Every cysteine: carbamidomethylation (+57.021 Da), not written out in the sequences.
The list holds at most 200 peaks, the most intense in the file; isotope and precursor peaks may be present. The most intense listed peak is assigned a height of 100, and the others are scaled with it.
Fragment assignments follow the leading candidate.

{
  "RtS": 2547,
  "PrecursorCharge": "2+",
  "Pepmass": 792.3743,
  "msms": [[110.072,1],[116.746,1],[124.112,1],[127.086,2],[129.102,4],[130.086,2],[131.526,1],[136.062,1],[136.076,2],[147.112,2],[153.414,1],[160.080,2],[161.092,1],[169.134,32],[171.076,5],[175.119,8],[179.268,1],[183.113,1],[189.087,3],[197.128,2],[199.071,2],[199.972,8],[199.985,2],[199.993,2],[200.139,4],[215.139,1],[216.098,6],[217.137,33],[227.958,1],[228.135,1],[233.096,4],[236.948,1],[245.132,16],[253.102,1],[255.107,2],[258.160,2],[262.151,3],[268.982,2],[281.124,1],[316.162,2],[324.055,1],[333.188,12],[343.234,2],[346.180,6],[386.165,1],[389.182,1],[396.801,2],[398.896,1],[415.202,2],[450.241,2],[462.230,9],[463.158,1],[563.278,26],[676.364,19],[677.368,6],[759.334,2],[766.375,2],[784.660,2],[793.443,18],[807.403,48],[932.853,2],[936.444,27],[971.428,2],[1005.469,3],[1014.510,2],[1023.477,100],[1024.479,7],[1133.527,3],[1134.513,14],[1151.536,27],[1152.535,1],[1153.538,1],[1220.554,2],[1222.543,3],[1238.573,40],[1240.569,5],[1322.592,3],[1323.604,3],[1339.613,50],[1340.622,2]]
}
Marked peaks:
m/z 175.119: y1+ +R
m/z 262.151: y2+ +S
m/z 333.188: y3+ +A
m/z 462.230: y4+ +E
m/z 563.278: y5+ +T
m/z 676.364: y6+ +L
m/z 807.403: y7+ +M
m/z 936.444: y8+ +E
m/z 1023.477: y9+ +S
m/z 1151.536: y10+ +Q
m/z 1238.573: y11+ +S
m/z 1339.613: y12+ +T
m/z 245.132: b2+ +LM
m/z 346.180: b3+ +T
m/z 1322.592: b12+
m/z 316.162: y3-NH3+
m/z 1005.469: y9-H2O+
m/z 1133.527: y10-H2O+
m/z 1134.513: y10-NH3+
m/z 1220.554: y11-H2O+
m/z 415.202: b4-H2O+
m/z 759.334: b7-H2O+
m/z 217.137: a2+
m/z 161.092: int. TS-CO
m/z 171.076: int. TS-H2O
m/z 189.087: int. TS
m/z 197.128: int. LT-H2O
m/z 215.139: int. LT
m/z 216.098: int. SQ
m/z 233.096: int. MT
m/z 677.368: y6+ isotope
m/z 1024.479: y9+ isotope
m/z 1152.535: y10+ isotope
m/z 1153.538: y10+ 2nd isotope
m/z 1323.604: b12+ isotope
m/z 1340.622: y12+ isotope
Suggested sequence: LMTSQSEMLTEASR (99%)
Modified residues: none
Chemical formula: C63H110N18O25S2
Error: +0.6 ppm
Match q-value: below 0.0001
From protein: Nuclease SbcCD subunit D (sbcD, A0AAE6M5Y0)
Location: 150-163
Residues the ladder does not order: L1-M2

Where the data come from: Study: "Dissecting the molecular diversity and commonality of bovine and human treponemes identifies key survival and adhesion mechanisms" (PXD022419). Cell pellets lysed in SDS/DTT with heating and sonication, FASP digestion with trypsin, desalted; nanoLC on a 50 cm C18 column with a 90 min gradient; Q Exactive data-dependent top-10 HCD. Protease used: trypsin. MS instrument: Q Exactive.